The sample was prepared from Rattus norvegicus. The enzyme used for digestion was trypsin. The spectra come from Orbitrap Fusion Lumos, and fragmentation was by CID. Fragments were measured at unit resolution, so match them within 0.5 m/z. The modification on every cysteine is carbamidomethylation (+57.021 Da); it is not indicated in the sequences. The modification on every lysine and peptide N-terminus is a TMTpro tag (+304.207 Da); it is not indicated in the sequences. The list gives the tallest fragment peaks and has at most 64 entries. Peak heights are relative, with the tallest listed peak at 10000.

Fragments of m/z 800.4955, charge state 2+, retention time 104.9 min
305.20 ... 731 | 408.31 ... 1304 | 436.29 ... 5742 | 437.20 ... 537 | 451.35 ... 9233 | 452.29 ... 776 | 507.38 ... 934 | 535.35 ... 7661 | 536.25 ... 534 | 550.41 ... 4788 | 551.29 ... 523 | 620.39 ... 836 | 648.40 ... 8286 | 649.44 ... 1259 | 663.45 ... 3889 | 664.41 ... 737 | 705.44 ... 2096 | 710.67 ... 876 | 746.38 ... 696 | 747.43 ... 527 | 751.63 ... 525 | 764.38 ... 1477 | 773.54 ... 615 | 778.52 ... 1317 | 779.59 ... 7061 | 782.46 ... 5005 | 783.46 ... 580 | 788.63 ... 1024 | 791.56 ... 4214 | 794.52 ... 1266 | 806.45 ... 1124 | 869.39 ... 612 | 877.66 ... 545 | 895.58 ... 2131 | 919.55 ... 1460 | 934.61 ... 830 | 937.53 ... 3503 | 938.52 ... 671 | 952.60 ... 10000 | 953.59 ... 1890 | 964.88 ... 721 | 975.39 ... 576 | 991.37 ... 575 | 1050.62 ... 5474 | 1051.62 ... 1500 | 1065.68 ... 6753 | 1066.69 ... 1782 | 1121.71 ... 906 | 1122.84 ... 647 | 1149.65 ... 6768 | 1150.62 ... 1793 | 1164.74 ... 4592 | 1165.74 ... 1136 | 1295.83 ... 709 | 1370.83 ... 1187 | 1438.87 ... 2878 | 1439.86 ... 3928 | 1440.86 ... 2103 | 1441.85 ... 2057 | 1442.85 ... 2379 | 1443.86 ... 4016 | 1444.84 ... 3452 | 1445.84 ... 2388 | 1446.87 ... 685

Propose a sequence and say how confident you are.
MVIGTMLVK
How sure: almost certain
Also possible: nothing close

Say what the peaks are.
408.31 (a1), 436.29 (b1), 437.20 (b1 isotope), 451.35 (y1), 452.29 (y1 isotope), 507.38 (a2), 535.35 (b2), 536.25 (b2 isotope), 550.41 (y2), 551.29 (y2 isotope), 620.39 (a3), 648.40 (b3), 649.44 (b3 isotope), 663.45 (y3), 664.41 (y3 isotope), 705.44 (b4), 778.52 (a5), 791.56 (precursor-H2O^2+), 794.52 (y4), 806.45 (b5), 877.66 (y5-H2O), 895.58 (y5), 919.55 (b6-H2O), 934.61 (y6-H2O), 937.53 (b6), 938.52 (b6 isotope), 952.60 (y6), 953.59 (y6 isotope), 1050.62 (b7), 1051.62 (b7 isotope), 1065.68 (y7), 1066.69 (y7 isotope), 1121.71 (a8), 1149.65 (b8), 1150.62 (b8 isotope), 1164.74 (y8), 1165.74 (y8 isotope)

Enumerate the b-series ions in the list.
b1, b2, b3, b4, b5, b6, b7 and b8.

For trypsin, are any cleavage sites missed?
It has none.

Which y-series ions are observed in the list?
y1, y2, y3, y4, y5, y6, y7 and y8.